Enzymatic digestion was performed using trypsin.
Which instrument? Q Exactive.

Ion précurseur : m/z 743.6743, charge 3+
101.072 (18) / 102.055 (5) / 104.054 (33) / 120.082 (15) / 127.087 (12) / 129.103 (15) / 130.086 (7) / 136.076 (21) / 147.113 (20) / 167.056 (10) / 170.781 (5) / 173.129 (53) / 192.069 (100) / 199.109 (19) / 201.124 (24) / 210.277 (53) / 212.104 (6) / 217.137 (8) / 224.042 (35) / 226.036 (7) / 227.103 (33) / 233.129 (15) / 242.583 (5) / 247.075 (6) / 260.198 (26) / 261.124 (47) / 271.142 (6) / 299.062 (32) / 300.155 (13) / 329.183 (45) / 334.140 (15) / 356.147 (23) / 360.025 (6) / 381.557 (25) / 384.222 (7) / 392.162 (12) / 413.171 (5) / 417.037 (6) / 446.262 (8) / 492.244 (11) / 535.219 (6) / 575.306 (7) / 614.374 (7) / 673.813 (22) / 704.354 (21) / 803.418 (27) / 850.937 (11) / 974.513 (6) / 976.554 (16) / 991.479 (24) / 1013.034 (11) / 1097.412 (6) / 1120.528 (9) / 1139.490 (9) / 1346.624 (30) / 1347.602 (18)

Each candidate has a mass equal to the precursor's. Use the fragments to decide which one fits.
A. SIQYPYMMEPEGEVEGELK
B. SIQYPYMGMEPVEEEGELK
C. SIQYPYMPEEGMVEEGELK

Option C: SIQYPYMPEEGMVEEGELK.

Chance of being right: 99%
Assignments:
101.072 Q immonium
102.055 E immonium
104.054 M immonium
129.103 y1-H2O
130.086 y1-NH3
136.076 Y immonium
147.113 y1
173.129 a2
201.124 b2
260.198 y2
300.155 int(GEL)
329.183 b3
356.147 int(PEE)
392.162 int(PYM)
413.171 int(PEEG)
446.262 y4
492.244 b4
575.306 y5
673.813 y12²⁺
704.354 y6
803.418 y7
991.479 y9
1120.528 y10
1346.624 y12